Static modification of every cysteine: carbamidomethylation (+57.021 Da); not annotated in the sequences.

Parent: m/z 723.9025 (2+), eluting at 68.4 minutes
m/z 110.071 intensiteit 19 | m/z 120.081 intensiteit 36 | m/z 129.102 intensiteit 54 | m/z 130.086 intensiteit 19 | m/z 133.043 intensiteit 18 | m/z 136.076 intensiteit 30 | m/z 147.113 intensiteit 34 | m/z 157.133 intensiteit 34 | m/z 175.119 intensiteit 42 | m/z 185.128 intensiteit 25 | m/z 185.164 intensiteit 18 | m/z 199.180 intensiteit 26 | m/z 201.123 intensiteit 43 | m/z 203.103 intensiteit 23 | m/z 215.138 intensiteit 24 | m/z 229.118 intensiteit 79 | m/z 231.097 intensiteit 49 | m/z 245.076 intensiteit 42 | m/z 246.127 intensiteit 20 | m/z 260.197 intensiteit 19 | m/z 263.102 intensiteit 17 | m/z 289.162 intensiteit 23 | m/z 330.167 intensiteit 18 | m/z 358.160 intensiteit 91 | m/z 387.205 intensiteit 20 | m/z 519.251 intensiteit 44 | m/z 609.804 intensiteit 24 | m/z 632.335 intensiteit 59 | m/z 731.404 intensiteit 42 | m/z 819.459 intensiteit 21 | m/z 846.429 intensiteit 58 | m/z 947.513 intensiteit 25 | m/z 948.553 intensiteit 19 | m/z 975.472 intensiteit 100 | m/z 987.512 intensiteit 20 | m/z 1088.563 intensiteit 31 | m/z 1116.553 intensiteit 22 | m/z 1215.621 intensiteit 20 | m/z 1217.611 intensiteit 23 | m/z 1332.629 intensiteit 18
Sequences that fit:
  LLCIQSITNSGLK [0.90]
PTMs: only the fixed ones; Formula: C62H111N17O20S; Mass error: -0.5 ppm; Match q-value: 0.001; Neutral mass: 1445.790 Da; Order not fixed by the main ion series: L1-C3, S6-G11
Annotated peaks:
| m/z | ion |
|---|---|
| 129.102 | y1-H2O |
| 130.086 | y1-NH3 |
| 133.043 | C(cam) immonium |
| 147.113 | y1 |
| 199.180 | a2 |
| 260.197 | y2 |
| 387.205 | b3 |
| 819.459 | y8 |
| 947.513 | y9 |
Further peaks fit a co-eluting peptide: IDEIEDVLTENR/2 at m/z 723.36, with y1 175.119, b2 229.118, y2 289.162, b3 358.160, y4 519.251, y5 632.335, y6 731.404, y7 846.429, y8 975.472, y9 1088.563, y11 1332.629

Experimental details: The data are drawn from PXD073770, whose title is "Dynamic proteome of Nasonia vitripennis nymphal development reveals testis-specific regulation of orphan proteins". Sample source (organism): Nasonia vitripennis. Digestion of the proteins employed trypsin. For these measurements the instrument was Q Exactive HF.